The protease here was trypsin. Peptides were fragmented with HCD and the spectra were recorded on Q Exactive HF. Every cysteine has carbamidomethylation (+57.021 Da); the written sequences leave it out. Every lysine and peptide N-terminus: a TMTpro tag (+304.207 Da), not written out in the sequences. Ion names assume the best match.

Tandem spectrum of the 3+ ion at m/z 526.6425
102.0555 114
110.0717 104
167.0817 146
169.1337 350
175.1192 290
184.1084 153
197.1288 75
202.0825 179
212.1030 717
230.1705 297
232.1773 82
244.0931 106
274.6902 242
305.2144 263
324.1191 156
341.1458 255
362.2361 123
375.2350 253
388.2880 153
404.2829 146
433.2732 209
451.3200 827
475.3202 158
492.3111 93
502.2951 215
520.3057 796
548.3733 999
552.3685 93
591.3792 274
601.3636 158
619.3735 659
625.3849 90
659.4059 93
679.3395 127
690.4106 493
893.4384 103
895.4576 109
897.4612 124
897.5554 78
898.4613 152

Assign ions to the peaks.
102.0555 -> imm E; 184.1084 -> PN-28 internal; 212.1030 -> PN internal; 244.0931 -> NE internal; 274.6902 -> y2^2; 305.2144 -> cleaved tag; 341.1458 -> PNE internal; 362.2361 -> b1; 433.2732 -> b2; 451.3200 -> y1; 492.3111 -> a3; 502.2951 -> b3-18; 520.3057 -> b3; 548.3733 -> y2; 591.3792 -> a4; 601.3636 -> b4-18; 619.3735 -> b4; 659.4059 -> y3-18; 690.4106 -> b5

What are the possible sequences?
GASVAPNEPK
Confidence: confident